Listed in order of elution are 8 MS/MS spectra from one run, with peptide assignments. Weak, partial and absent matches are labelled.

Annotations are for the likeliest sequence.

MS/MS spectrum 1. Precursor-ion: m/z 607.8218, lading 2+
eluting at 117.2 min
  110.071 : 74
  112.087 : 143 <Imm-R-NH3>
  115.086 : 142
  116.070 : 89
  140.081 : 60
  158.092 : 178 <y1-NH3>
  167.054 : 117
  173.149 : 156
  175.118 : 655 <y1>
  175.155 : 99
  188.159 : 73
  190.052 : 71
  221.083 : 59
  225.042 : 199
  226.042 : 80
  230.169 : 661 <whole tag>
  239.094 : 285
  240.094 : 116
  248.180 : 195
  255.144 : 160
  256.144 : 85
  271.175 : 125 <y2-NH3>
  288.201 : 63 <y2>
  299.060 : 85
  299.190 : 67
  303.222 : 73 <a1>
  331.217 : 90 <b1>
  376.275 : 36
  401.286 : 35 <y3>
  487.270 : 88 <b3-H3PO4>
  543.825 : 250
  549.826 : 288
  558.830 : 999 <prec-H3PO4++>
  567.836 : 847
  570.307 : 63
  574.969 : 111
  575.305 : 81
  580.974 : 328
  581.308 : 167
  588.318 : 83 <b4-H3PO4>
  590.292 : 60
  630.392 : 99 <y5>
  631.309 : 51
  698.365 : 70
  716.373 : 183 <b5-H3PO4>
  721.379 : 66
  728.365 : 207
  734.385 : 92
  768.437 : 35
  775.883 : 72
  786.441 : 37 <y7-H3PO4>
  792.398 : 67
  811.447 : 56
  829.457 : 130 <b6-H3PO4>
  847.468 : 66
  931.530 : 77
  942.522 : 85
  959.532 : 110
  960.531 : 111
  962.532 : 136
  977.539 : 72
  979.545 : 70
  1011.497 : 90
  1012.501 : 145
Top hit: (+229.16)-TSS(+79.97)TQLIR
Estimated confidence: tentative
Other contenders: (+229.16)-TS(+79.97)STQLIR - tentative
These differ only in where the modification sits.

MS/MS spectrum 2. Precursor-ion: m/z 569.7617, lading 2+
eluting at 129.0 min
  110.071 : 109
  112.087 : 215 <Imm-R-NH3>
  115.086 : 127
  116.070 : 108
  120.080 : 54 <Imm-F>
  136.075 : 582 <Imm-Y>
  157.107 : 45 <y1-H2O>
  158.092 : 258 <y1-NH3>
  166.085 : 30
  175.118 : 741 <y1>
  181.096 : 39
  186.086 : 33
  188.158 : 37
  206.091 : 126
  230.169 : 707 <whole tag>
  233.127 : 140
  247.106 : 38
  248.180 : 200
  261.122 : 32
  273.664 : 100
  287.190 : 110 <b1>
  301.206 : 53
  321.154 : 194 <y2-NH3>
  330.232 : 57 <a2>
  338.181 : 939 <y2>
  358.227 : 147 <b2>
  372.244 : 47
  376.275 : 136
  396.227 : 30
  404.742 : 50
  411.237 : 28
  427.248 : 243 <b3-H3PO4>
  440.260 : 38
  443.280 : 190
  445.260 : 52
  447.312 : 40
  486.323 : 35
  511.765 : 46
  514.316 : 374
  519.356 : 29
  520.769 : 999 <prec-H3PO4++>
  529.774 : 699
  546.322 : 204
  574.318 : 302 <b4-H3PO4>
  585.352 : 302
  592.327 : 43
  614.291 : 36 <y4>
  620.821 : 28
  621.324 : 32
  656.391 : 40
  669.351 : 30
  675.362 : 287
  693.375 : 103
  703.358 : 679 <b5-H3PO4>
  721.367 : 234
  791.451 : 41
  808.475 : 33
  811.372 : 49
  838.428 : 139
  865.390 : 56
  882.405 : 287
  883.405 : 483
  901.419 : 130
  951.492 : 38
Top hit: (+229.16)-GAS(+79.97)FEYR
Estimated confidence: firm
Backbone bonds with an ion: 5 of 6
Residues the ladder does not order: F4-E5

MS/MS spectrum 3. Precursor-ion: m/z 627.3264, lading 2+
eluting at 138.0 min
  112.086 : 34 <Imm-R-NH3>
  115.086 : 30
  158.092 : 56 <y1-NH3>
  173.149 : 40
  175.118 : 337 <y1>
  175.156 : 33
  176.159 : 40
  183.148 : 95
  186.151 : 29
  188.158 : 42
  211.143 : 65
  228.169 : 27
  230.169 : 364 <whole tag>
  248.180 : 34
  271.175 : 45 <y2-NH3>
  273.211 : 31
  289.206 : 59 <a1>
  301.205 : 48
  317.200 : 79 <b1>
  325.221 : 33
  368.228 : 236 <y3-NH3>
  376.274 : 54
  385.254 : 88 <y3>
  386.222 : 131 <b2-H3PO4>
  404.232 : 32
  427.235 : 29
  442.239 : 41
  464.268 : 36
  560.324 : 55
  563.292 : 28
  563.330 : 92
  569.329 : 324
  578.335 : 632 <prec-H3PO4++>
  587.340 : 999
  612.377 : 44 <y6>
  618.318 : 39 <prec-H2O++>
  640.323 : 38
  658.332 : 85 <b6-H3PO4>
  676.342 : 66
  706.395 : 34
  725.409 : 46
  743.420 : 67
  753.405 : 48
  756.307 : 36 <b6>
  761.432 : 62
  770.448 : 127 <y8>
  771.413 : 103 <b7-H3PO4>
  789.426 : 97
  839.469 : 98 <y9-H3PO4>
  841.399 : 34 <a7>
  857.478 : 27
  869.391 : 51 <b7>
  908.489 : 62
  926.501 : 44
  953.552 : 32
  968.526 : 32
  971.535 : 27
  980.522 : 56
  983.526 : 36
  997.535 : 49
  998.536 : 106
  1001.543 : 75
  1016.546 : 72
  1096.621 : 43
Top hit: (+229.16)-SS(+79.97)GTGGLPLR
Estimated confidence: fair
Other contenders: (+229.16)-SSGT(+79.97)GGLPLR - speculative; (+229.16)-S(+79.97)SGTGGLPLR - speculative
These differ only in where the modification sits.

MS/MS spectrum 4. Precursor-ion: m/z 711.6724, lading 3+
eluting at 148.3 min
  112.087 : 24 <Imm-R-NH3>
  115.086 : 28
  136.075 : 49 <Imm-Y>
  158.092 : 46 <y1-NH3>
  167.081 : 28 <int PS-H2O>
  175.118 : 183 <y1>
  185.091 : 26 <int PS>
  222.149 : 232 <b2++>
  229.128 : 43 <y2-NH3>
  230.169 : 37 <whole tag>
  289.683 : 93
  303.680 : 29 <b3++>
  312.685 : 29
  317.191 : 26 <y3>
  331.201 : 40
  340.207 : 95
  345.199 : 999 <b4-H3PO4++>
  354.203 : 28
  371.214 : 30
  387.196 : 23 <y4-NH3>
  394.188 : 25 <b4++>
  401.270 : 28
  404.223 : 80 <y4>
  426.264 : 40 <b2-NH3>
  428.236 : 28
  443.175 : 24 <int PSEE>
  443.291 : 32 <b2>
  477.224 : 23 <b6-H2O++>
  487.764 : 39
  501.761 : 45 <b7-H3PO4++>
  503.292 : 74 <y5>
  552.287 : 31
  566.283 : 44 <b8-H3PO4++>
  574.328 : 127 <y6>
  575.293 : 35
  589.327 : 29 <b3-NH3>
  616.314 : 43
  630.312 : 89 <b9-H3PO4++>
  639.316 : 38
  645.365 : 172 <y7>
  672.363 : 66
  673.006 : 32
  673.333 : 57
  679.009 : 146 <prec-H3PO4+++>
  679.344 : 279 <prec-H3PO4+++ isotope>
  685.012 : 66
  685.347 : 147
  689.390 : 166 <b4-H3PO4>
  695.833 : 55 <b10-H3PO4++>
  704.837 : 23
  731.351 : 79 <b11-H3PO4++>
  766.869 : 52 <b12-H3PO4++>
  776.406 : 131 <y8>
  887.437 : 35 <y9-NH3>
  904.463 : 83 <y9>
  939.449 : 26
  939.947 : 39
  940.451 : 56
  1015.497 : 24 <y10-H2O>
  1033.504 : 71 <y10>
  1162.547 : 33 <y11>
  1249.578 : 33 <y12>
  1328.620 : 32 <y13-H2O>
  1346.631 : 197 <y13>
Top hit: (+229.16)-GRYT(+79.97)PSEEQMAAVSAAR
Estimated confidence: firm
Backbone bonds with an ion: 14 of 16
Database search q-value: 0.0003
Residues the ladder does not order: G1-R2

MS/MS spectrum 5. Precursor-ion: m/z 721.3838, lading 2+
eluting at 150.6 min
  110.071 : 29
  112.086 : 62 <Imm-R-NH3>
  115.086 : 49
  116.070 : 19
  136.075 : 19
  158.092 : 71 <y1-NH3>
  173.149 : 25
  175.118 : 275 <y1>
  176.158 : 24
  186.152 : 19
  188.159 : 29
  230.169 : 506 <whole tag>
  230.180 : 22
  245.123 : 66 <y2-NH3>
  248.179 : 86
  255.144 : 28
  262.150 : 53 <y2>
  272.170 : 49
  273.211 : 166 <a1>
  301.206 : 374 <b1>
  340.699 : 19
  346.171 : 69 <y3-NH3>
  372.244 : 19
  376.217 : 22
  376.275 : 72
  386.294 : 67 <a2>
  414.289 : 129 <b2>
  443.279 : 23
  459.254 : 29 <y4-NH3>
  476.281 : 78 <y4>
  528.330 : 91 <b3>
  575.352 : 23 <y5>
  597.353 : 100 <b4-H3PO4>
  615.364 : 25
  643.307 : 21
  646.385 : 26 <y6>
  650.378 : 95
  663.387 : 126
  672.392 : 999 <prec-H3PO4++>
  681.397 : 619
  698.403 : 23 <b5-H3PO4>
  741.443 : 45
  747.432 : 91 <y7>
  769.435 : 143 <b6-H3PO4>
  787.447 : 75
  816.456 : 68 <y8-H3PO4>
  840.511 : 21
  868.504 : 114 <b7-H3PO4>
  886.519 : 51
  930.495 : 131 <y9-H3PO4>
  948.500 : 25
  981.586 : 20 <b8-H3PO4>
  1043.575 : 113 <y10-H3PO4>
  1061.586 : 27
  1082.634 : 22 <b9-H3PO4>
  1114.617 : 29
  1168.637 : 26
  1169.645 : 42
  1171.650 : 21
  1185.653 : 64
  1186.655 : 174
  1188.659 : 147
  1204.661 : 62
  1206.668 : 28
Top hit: (+229.16)-AINS(+79.97)TAVLTSR
Estimated confidence: fair
Other contenders: (+229.16)-AINST(+79.97)AVLTSR - speculative
These differ only in where the modification sits.

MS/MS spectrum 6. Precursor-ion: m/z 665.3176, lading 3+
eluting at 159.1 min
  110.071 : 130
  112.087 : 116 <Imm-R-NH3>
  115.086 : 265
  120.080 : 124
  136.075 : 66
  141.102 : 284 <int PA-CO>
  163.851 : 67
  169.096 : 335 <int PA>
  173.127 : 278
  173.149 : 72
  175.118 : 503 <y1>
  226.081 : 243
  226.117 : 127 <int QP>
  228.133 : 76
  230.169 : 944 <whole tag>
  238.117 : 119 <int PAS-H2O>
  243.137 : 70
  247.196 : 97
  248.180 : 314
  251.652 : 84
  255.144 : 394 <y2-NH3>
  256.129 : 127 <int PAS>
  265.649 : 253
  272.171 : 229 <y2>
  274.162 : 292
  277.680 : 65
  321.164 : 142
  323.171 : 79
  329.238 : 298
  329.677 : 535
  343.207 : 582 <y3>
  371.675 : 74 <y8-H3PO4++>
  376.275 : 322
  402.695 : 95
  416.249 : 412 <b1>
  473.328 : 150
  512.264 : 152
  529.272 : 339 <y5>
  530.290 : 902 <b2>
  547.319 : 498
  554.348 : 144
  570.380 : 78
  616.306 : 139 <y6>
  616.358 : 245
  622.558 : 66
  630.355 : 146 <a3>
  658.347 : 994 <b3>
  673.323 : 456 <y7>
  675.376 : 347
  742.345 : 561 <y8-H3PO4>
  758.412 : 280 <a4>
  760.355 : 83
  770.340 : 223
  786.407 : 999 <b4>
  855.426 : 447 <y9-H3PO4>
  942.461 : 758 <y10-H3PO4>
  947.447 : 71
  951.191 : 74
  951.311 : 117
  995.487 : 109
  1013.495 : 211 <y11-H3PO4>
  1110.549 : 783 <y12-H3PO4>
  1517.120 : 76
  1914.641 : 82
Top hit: (+229.16)-WNQQPASLS(+79.97)GSGEAPR
Estimated confidence: good
Other contenders: (+229.16)-WNQQPAS(+79.97)LSGSGEAPR - speculative
These differ only in where the modification sits.
Backbone bonds with an ion: 10 of 15
Residues the ladder does not order: P5-S9, G12-E13

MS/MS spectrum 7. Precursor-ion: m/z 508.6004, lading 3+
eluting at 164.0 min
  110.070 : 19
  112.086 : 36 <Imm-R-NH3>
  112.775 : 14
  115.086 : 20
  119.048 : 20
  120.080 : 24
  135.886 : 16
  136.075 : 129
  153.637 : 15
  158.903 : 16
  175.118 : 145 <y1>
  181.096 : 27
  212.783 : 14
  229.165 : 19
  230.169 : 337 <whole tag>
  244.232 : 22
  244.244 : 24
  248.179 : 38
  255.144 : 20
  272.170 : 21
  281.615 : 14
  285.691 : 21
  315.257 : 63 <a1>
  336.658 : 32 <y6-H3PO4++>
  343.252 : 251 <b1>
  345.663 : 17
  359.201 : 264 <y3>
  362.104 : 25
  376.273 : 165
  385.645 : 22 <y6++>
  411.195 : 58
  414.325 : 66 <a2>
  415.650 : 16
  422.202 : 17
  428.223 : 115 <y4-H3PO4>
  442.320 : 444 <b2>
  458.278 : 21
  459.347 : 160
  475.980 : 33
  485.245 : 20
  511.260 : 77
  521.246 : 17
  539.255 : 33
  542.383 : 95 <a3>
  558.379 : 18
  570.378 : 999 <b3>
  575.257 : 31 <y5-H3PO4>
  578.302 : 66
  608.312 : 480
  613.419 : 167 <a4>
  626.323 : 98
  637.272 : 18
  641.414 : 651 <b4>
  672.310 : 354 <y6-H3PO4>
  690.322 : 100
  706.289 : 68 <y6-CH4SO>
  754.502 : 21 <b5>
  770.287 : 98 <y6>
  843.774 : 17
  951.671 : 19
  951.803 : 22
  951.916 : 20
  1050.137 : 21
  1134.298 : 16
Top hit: (+229.16)-LVQALPM(+15.99)S(+79.97)PSR
Estimated confidence: good
Backbone bonds with an ion: 7 of 10
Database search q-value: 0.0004
Residues the ladder does not order: P6-S8, P9-S10

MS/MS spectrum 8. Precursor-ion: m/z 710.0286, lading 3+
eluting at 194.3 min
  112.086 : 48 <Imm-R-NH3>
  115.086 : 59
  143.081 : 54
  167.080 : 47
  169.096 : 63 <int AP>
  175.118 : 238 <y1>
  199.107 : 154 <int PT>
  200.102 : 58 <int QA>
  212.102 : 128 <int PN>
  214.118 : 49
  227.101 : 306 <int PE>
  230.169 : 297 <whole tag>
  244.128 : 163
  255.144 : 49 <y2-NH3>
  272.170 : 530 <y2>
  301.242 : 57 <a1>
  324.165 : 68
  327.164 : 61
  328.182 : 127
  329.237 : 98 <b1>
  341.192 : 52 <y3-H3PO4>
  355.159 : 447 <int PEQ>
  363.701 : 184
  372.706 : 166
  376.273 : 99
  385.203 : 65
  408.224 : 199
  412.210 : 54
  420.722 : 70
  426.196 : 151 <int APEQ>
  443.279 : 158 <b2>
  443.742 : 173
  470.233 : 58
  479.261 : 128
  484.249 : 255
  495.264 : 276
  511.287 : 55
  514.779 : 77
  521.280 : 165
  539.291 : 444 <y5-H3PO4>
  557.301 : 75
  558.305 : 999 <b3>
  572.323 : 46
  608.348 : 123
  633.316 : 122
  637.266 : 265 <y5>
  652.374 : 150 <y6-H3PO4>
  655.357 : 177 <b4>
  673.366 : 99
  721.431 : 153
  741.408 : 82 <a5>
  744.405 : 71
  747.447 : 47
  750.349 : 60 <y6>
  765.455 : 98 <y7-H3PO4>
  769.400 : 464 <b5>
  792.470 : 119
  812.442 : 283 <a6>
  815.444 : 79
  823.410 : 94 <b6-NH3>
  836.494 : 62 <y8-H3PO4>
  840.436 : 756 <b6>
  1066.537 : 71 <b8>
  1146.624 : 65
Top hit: (+229.16)-VNDPNAPEQALIPTS(+79.97)PR
Estimated confidence: firm
Backbone bonds with an ion: 11 of 16
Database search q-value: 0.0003
Residues the ladder does not order: P7-E8, Q9-L11, P13-S15

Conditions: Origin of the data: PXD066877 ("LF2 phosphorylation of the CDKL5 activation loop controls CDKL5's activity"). Source organism: Chlamydomonas reinhardtii. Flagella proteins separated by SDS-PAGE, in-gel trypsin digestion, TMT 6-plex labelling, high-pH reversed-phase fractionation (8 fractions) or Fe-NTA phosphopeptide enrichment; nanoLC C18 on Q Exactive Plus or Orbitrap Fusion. Sample details: method: TMT 6-plex, Q Exactive Plus. The peptides come from proteins digested with trypsin. Fragmentation mode: HCD.